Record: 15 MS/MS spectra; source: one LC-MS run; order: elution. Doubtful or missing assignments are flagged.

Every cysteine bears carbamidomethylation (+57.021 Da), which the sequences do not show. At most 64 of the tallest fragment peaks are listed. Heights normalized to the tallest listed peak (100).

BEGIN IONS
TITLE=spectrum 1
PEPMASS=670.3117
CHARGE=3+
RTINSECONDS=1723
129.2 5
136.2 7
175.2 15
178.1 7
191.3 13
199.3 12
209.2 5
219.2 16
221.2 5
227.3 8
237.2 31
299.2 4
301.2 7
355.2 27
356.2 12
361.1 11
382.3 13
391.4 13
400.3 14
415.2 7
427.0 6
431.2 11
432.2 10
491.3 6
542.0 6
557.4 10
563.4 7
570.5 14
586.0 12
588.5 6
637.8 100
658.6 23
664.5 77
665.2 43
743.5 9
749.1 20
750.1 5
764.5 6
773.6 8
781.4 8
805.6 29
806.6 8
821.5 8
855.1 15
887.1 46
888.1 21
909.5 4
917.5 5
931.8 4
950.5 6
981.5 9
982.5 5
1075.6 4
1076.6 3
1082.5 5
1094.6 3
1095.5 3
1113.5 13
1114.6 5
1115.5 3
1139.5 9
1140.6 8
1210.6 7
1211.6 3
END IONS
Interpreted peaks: 175.2: y1 | 563.4: y4 | 821.5: y6 | 981.5: y7 | 491.3: y7++ | 1082.5: y8 | 542.0: y8++ | 1139.5: y9 | 570.5: y9++ | 1210.6: y10 | 749.1: y13++ | 805.6: y14++ | 887.1: y15++ | 637.8: y16+++ | 237.2: b2 | 219.2: b2-H2O | 382.3: b3-H2O | 781.4: b7-H2O | 209.2: a2 | 400.3: b3 or b7++ | 586.0: b11-H2O++ or y15-H2O+++ | 664.5: precursor-H2O+++ | 136.2: Y immonium | 982.5: y7 M+1 | 1140.6: y9 M+1 | 1211.6: y10 M+1
ID: (ac)-GHYLNATAGTCEEM(ox)IKR
Est. probability: 0.40
Close rivals: (ac)-GHYLNATAGTCEEM(ox)LKR, 0.40

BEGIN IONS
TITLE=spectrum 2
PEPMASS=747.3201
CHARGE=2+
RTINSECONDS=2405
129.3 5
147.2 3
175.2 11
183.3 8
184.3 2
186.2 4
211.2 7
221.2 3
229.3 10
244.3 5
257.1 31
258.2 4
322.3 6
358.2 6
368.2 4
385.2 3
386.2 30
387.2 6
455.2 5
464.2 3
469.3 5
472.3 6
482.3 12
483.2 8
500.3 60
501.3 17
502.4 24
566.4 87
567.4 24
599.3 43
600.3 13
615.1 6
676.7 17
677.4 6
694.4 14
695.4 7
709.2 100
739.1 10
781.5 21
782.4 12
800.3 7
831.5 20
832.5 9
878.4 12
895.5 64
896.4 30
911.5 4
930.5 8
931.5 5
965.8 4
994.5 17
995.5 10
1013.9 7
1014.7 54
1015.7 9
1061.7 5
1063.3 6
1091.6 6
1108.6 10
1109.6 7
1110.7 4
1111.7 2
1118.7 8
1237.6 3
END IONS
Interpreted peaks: 175.2: y1 | 322.3: y2 | 469.3: y3 | 566.4: y4 | 694.4: y5 | 781.5: y6 | 895.5: y7 | 994.5: y8 | 1108.6: y9 | 1237.6: y10 | 676.7: y11++ | 257.1: b2 | 386.2: b3 | 500.3: b4 | 599.3: b5 | 800.3: b7 | 677.4: y5-NH3 | 878.4: y7-NH3 | 1091.6: y9-NH3 | 368.2: b3-H2O | 482.3: b4-H2O | 911.5: b8-NH3 | 229.3: a2 | 358.2: a3 | 472.3: a4 | 387.2: b3 M+1 | 501.3: b4 M+1 | 567.4: y4 M+1 | 600.3: b5 M+1 | 782.4: y6 M+1 | 896.4: y7 M+1 | 995.5: y8 M+1 | 1109.6: y9 M+1
ID: (+26)-DDENVNSQPFM(ox)R
Est. probability: 0.85
Close rivals: none close
Explained intensity: 64%

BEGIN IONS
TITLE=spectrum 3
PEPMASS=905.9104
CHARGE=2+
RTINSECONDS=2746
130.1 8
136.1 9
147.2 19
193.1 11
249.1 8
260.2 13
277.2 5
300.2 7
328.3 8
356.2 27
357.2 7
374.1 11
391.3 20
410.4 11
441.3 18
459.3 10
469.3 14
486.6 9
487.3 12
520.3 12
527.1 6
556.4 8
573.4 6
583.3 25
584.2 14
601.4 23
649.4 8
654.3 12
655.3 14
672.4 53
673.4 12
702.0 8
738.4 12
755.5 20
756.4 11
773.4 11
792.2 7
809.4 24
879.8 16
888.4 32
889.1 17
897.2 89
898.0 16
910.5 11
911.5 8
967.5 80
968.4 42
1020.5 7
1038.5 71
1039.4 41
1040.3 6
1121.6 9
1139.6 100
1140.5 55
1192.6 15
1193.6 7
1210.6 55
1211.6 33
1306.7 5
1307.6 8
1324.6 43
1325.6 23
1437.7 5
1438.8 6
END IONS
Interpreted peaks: 147.2: y1 | 260.2: y2 | 391.3: y3 | 520.3: y4 | 649.4: y5 | 809.4: y6 | 910.5: y7 | 967.5: y8 | 1038.5: y9 | 1139.6: y10 | 1210.6: y11 | 1324.6: y12 | 1437.7: y13 | 374.1: b3 | 487.3: b4 | 601.4: b5 | 672.4: b6 | 773.4: b7 | 130.1: y1-NH3 | 1020.5: y9-H2O | 1121.6: y10-H2O | 1192.6: y11-H2O | 1306.7: y12-H2O | 1307.6: y12-NH3 | 193.1: b2-H2O | 356.2: b3-H2O | 469.3: b4-H2O | 583.3: b5-H2O | 654.3: b6-H2O | 655.3: b6-NH3 | 755.5: b7-H2O | 459.3: a4 | 573.4: a5 | 897.2: precursor-H2O++ | 136.1: Y immonium | 357.2: b3-H2O M+1 | 673.4: b6 M+1 | 911.5: y7 M+1 | 968.4: y8 M+1 | 1039.4: y9 M+1 | 1140.5: y10 M+1 | 1211.6: y11 M+1 | 1325.6: y12 M+1
ID: GH(ox)YLNATAGTCEEMIK
Est. probability: 0.35
Close rivals: GH(ox)YLNATAGTCEEMLK, 0.35

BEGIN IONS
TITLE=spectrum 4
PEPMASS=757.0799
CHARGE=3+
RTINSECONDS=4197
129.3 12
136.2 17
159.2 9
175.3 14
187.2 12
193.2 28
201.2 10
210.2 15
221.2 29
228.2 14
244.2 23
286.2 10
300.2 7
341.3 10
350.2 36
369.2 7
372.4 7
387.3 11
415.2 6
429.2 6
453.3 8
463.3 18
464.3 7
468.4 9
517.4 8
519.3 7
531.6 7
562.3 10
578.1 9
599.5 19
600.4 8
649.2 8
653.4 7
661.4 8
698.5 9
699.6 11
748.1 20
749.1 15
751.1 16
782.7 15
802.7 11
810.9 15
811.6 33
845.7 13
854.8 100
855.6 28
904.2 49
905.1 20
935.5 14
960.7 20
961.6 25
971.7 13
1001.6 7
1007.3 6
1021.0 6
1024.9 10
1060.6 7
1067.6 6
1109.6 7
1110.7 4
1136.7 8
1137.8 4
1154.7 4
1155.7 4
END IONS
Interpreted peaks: 244.2: y2 | 372.4: y3 | 599.5: y5 | 300.2: y5++ | 698.5: y6 | 811.6: y7 | 782.7: y14++ | 810.9: y15++ | 854.8: y16++ | 904.2: y17++ | 960.7: y18++ | 221.2: b2 | 350.2: b3 | 463.3: b4 | 562.3: b5 | 468.4: y4-NH3 | 845.7: y16-H2O++ | 193.2: a2 | 751.1: precursor-H2O+++ | 136.2: Y immonium | 464.3: b4 M+1 | 600.4: y5 M+1
ID: GYELVSGGTDNH(ox)LVLVNLKPK
Est. probability: 0.60
Close rivals: none close

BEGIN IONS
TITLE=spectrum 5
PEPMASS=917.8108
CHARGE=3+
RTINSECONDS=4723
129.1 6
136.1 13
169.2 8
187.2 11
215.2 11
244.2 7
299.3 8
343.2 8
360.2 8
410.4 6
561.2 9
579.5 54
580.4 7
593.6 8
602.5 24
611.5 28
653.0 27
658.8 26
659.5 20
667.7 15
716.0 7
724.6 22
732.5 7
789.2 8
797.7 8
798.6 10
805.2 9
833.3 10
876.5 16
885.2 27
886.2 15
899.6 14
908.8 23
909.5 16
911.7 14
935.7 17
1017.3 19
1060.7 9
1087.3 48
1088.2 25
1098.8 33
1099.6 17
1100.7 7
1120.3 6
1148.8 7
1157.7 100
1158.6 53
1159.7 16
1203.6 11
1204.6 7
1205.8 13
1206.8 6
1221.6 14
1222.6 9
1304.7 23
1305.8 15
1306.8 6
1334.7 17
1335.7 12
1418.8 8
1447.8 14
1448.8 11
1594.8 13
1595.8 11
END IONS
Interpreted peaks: 876.5: y8 | 1060.7: y10 | 1157.7: y11 | 579.5: y11++ | 1304.7: y12 | 653.0: y12++ | 1221.6: b10 | 611.5: b10++ | 1334.7: b11 | 1447.8: b12 | 724.6: b12++ | 1594.8: b13 | 1087.3: y20-H2O++ | 789.2: b13-H2O++ | 561.2: b4 or b9++ | 1203.6: b10-H2O or b21++ | 136.1: Y immonium | 1158.6: y11 M+1 | 1222.6: b10 M+1 | 1305.8: y12 M+1 | 1335.7: b11 M+1 | 1448.8: b12 M+1 | 1595.8: b13 M+1
ID: RLYQMQQN(deam)GTLLFPAINVNDSVTK
Est. probability: 0.85
Close rivals: none close
Explained intensity: 51%

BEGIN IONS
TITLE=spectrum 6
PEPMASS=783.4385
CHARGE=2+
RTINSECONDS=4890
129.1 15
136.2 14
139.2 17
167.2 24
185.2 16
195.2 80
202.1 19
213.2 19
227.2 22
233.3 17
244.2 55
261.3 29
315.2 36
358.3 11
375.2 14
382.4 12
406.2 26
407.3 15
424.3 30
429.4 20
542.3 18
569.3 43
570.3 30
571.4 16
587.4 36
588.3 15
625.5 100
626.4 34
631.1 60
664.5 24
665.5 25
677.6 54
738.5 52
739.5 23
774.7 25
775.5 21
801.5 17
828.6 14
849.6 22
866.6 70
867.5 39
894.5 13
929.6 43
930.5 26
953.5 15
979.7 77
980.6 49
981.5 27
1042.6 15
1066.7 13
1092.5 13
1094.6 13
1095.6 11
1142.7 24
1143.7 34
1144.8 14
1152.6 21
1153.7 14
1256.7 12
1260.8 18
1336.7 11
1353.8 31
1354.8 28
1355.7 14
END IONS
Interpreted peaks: 244.2: y2 | 315.2: y3 | 429.4: y4 | 625.5: y6 | 738.5: y7 | 866.6: y8 | 979.7: y9 | 1142.7: y10 | 1256.7: y11 | 1353.8: y12 | 677.6: y12++ | 213.2: b2 | 424.3: b4 | 587.4: b5 | 828.6: b7 | 129.1: y1-H2O | 227.2: y2-NH3 | 1336.7: y12-NH3 | 195.2: b2-H2O | 406.2: b4-H2O | 569.3: b5-H2O | 185.2: a2 | 774.7: precursor-H2O++ | 136.2: Y immonium | 588.3: b5 M+1 | 626.4: y6 M+1 | 739.5: y7 M+1 | 867.5: y8 M+1 | 980.6: y9 M+1 | 1354.8: y12 M+1
ID: (ac)-LGPNYLQLPVNAPK
Est. probability: 0.50
Close rivals: none close

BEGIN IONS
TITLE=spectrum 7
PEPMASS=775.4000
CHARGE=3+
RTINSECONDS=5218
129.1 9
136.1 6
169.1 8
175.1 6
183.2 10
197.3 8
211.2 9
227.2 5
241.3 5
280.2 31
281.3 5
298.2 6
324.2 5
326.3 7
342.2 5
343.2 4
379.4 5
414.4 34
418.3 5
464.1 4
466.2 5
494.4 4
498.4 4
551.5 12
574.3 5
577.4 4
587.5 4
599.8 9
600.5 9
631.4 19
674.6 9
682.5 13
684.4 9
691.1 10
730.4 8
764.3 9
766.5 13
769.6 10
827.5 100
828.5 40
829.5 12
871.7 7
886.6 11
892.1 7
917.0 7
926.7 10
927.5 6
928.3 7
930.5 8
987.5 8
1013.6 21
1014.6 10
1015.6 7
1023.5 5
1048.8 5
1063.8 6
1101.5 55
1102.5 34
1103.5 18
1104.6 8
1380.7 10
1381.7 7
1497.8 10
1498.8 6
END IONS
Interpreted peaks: 175.1: y1 | 574.3: y6 | 631.4: y7 | 730.4: y8 | 827.5: y9 | 414.4: y9++ | 926.7: y10 | 1013.6: y11 | 183.2: b1 | 684.4: b6 | 930.5: b8 | 987.5: b9 | 494.4: b9++ | 1101.5: b10 | 551.5: b10++ | 599.8: b11++ | 1497.8: b14 | 498.4: y11-H2O++ | 1380.7: b13-H2O | 691.1: b13-H2O++ | 769.6: precursor-H2O+++ | 828.5: y9 M+1 | 927.5: y10 M+1 | 1014.6: y11 M+1 | 1102.5: b10 M+1 | 1381.7: b13-H2O M+1 | 1498.8: b14 M+1
ID: (+26)-RGMDVVDMGNPLSVPVGGATLGR
Est. probability: 0.45
Close rivals: none close

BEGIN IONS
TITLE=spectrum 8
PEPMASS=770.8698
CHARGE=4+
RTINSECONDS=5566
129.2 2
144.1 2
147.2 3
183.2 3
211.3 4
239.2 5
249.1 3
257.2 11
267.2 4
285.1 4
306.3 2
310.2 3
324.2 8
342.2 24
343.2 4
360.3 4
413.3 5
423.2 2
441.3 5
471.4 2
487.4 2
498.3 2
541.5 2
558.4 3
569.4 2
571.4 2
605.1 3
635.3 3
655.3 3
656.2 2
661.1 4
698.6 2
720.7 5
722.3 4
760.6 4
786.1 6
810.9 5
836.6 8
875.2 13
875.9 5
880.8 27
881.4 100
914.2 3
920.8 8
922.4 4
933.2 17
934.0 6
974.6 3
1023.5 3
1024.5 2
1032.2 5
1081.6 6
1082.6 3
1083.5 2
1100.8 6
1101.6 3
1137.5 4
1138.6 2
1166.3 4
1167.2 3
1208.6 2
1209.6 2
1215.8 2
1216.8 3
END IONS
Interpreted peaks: 498.3: y3 | 635.3: y4 | 722.3: y5 | 922.4: y7 | 1023.5: y8 | 1137.5: y9 | 569.4: y9++ | 1208.6: y10 | 836.6: y15++ | 974.6: y17++ | 1032.2: y18++ | 880.8: y23+++ | 933.2: y25+++ | 285.1: b2 | 342.2: b3 | 441.3: b4 | 881.4: b8 | 267.2: b2-H2O | 324.2: b3-H2O | 144.1: a1 | 257.2: a2 | 413.3: a4 | 875.2: y23-NH3+++ or y23-H2O+++ | 1024.5: y8 M+1 | 1138.6: y9 M+1
ID: (ac)-ELGVPIVMHDYLTGGFTANTSLSHYCR
Est. probability: 0.80
Close rivals: none close

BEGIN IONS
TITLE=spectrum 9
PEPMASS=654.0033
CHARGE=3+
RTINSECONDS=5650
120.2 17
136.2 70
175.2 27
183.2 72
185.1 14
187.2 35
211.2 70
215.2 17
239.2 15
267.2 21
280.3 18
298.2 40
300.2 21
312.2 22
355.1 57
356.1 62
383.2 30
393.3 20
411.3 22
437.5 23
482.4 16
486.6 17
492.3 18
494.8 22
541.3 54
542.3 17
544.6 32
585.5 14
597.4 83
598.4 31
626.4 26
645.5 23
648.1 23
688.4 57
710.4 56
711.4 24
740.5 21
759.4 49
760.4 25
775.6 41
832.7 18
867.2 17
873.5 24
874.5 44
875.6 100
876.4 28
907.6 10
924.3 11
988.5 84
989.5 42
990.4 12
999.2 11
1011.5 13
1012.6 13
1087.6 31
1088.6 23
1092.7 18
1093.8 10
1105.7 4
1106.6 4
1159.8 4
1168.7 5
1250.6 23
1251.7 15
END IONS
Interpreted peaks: 175.2: y1 | 312.2: y2 | 383.2: y3 | 541.3: y5 | 688.4: y6 | 759.4: y7 | 874.5: y8 | 988.5: y9 | 494.8: y9++ | 1087.6: y10 | 544.6: y10++ | 1250.6: y11 | 775.6: y14++ | 875.6: y16++ | 211.2: b2 | 298.2: b3 | 411.3: b4 | 482.4: b5 | 597.4: b6 | 873.5: b8 | 393.3: b4-H2O | 183.2: a2 | 710.4: b7 or b13++ | 648.1: precursor-H2O+++ | 120.2: F immonium | 136.2: Y immonium | 542.3: y5 M+1 | 598.4: b6 M+1 | 760.4: y7 M+1 | 989.5: y9 M+1 | 1088.6: y10 M+1 | 1251.7: y11 M+1
ID: (+26)-LASLADLYVNDAFGTAHR
Est. probability: 0.85
Close rivals: none close
Explained intensity: 68%

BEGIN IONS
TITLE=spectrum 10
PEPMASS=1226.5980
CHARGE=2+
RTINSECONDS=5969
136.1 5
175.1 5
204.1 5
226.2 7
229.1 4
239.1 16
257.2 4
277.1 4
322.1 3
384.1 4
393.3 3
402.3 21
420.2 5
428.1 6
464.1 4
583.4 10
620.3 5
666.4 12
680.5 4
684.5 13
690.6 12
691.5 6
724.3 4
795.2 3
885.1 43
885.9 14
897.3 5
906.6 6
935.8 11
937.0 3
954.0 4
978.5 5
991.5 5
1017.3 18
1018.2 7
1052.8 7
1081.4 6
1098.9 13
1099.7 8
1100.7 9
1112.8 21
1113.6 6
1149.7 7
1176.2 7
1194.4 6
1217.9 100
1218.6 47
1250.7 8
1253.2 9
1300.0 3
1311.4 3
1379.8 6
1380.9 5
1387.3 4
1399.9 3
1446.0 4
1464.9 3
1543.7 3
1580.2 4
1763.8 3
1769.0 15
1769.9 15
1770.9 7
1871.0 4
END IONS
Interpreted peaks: 175.1: y1 | 393.3: y3 | 690.6: y6 | 906.6: y8 | 1149.7: y10 | 1250.7: y11 | 1379.8: y12 | 1769.0: y15 | 885.1: y15++ | 935.8: y16++ | 1017.3: y17++ | 1098.9: y18++ | 257.2: b2 | 420.2: b3 | 583.4: b4 | 684.5: b5 | 239.1: b2-H2O | 402.3: b3-H2O | 666.4: b5-H2O | 229.1: a2 | 1217.9: precursor-H2O++ | 136.1: Y immonium | 691.5: y6 M+1 | 1380.9: y12 M+1 | 1769.9: y15 M+1
ID: (ac)-LTYYTPEYETKDTDILAAFR
Est. probability: 0.85
Close rivals: none close
Explained intensity: 58%

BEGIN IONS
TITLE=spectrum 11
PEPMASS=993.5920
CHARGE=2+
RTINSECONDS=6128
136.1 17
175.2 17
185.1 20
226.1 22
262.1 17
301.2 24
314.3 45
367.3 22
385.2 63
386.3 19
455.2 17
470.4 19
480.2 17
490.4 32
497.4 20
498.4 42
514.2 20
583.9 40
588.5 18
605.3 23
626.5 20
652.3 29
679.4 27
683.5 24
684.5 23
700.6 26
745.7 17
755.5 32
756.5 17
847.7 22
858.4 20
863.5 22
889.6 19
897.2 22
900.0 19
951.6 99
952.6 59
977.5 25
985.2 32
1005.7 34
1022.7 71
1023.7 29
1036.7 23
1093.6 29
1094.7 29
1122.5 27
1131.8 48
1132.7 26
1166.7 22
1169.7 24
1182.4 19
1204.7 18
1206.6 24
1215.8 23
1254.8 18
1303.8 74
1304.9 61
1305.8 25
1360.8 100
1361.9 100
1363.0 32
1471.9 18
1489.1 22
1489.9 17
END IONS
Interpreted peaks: no ion series assigned
ID: no reliable match

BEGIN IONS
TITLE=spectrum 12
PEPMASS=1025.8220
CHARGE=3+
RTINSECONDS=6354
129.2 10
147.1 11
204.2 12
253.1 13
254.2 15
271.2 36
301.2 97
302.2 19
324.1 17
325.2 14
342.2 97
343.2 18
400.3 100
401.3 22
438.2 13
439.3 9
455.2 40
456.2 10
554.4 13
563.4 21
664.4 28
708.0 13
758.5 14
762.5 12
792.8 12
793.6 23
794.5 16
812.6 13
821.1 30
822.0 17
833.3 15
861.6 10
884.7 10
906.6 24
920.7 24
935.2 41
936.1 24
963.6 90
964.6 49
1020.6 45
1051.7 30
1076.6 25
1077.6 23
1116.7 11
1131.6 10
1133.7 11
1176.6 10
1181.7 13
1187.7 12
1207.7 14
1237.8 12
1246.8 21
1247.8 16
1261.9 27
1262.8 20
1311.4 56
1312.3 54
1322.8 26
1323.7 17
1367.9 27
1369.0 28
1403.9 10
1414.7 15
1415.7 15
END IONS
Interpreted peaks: 147.1: y1 | 400.3: y4 | 563.4: y5 | 664.4: y6 | 793.6: y7 | 906.6: y8 | 963.6: y9 | 1076.6: y10 | 1207.7: y11 | 1322.8: y12 | 1181.7: y21++ | 1261.9: y22++ | 1311.4: y23++ | 1367.9: y24++ | 271.2: b2 | 342.2: b3 | 455.2: b4 | 554.4: b5 | 821.1: b14++ | 935.2: b16++ | 253.1: b2-H2O | 254.2: b2-NH3 | 438.2: b4-NH3 | 129.2: a1 or y1-H2O | 401.3: y4 M+1 | 456.2: b4 M+1 | 964.6: y9 M+1 | 1323.7: y12 M+1
ID: (ac)-NNAIVCNIGHFDNEIDMLGLETYPGVK
Est. probability: 0.70
Close rivals: none close

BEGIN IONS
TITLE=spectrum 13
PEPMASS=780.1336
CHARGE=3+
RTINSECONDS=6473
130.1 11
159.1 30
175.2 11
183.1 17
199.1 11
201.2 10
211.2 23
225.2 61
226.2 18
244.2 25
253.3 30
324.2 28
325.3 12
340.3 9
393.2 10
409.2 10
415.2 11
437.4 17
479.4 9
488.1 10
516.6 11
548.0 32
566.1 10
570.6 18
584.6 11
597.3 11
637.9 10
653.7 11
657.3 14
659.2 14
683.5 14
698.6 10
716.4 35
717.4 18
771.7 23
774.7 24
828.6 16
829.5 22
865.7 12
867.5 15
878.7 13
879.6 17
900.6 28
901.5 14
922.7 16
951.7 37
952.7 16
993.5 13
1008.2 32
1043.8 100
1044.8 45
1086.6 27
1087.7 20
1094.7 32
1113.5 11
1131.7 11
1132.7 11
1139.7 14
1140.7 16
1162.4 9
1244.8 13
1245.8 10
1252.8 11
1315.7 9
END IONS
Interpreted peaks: 244.2: y2 | 1094.7: y10 | 548.0: y10++ | 1043.8: y21++ | 253.3: b2 | 340.3: b3 | 597.3: b6 | 1131.7: b12 | 1244.8: b13 | 130.1: y1-NH3 | 900.6: b9-H2O | 225.2: a2 | 901.5: b9-H2O M+1 | 1245.8: b13 M+1
ID: (+26)-LLSGVTIAHGGVLPNINSVLLPK
Est. probability: 0.35
Close rivals: none close

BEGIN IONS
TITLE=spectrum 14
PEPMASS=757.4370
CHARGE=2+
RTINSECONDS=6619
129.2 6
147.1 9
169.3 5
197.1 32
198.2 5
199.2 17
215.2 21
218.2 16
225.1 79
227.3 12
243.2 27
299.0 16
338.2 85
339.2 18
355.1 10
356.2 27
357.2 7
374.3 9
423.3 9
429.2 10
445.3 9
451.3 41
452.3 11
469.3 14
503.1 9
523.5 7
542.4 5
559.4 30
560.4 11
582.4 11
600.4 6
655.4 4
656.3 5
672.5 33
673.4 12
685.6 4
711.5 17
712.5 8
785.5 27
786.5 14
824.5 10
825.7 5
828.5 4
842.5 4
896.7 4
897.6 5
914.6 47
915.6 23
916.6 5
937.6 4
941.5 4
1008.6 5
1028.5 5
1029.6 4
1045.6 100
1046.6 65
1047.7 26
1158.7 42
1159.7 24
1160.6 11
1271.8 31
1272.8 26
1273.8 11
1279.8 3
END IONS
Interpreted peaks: no ion series assigned
ID: no reliable match

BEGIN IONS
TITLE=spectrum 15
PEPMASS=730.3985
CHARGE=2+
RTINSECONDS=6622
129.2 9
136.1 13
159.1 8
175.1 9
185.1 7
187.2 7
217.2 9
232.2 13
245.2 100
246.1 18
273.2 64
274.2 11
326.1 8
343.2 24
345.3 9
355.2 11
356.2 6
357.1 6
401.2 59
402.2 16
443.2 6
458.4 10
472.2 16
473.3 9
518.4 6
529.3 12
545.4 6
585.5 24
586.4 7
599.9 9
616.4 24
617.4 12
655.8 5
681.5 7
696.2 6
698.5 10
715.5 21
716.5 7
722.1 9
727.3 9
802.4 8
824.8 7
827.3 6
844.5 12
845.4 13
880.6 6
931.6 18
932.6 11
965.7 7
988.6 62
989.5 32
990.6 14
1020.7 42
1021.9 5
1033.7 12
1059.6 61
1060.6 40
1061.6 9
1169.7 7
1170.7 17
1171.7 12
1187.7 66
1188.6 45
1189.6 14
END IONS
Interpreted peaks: 175.1: y1 | 232.2: y2 | 345.3: y3 | 458.4: y4 | 715.5: y7 | 931.6: y9 | 988.6: y10 | 1059.6: y11 | 1187.7: y12 | 273.2: b2 | 401.2: b3 | 472.2: b4 | 698.5: y7-NH3 | 1169.7: y12-H2O | 1170.7: y12-NH3 | 585.5: y12-H2O++ | 827.3: b8-NH3 | 245.2: a2 | 529.3: b5 or y5 | 616.4: b6 or y6 | 844.5: b8 or y8 | 402.2: b3 M+1 | 716.5: y7 M+1 | 932.6: y9 M+1 | 989.5: y10 M+1 | 1060.6: y11 M+1 | 1171.7: y12-NH3 M+1 | 1188.6: y12 M+1
ID: (+26)-FVQAGSEVSALLGR
Est. probability: 0.85
Close rivals: none close
Explained intensity: 68%

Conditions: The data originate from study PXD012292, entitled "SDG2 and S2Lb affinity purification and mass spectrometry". Taxonomy: Arabidopsis thaliana. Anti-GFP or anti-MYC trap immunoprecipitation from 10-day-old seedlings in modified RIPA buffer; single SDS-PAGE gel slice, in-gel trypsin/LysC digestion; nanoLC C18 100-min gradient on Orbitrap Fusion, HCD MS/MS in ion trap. Experimental condition: material: seedlings; time: 10 days old. Proteolysis was carried out with trypsin. The mass spectrometer used for acquisition was Orbitrap Fusion. Fragments were measured at unit resolution, so match them within 0.5 m/z.